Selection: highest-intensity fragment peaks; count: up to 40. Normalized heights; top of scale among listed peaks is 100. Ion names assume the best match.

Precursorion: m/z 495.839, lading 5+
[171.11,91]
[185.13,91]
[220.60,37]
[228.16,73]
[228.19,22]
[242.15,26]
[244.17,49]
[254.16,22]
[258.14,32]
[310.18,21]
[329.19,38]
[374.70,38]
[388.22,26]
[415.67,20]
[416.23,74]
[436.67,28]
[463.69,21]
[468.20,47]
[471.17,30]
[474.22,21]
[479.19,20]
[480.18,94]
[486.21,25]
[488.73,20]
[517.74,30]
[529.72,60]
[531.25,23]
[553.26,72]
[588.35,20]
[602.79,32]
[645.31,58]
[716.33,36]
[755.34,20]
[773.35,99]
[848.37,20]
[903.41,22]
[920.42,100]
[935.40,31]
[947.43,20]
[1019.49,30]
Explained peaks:
185.13 → b2
242.15 → b3
254.16 → y2-H2O
258.14 → int. GIS
329.19 → y3
416.23 → y4
474.22 → y9-NH3 2+
488.73 → b9 2+
531.25 → y5
716.33 → y7
947.43 → y9-NH3
Candidate peptides:
#1 ALGISPFHEHAEVVFTANDSGPR + an aluminium ion in place of three protons (+23.958 Da) (site open), 0.40
#2 another sequence or form, 0.60
Precursor neutral mass: 2474.159 Da

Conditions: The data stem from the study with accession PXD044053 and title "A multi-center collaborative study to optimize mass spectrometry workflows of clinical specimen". The sample material stems from Homo sapiens. Peptides were produced with trypsin as the protease. Fragmentation used: HCD.